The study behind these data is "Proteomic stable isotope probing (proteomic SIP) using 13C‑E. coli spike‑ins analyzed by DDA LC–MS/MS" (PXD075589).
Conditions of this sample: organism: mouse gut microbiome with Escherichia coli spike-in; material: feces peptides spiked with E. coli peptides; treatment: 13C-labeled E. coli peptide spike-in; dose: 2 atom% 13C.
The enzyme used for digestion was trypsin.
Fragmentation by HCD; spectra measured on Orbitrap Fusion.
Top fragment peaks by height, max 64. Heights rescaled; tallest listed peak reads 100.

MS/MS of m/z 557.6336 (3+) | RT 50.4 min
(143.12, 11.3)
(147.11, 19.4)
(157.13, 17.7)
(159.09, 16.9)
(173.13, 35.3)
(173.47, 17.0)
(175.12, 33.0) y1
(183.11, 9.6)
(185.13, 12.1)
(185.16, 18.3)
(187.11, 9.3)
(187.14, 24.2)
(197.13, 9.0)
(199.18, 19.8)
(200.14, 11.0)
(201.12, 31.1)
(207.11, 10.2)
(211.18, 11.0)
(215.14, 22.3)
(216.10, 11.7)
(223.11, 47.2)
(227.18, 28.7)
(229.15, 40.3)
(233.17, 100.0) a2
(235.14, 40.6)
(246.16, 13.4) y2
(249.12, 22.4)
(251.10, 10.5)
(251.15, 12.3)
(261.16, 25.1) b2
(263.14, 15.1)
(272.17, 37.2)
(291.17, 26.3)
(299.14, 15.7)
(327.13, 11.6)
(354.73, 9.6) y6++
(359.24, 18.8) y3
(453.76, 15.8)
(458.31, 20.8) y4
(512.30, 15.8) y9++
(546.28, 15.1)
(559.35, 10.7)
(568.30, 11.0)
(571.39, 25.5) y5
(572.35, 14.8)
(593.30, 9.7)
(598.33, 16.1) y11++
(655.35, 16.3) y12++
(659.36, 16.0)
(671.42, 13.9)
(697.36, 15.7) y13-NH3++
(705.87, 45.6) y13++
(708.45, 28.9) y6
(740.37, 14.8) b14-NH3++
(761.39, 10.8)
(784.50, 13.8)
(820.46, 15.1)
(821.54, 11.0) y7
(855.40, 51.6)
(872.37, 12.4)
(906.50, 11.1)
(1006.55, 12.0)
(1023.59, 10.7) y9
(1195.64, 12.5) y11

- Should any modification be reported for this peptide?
  No, none to report.

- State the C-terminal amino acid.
  That is arginine (R).

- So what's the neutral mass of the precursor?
  Evaluating 3 × (m/z − 1.00728) gives 1669.879 Da.

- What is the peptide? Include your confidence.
  FITNGDSDIHLVLAR (confidence 0.99)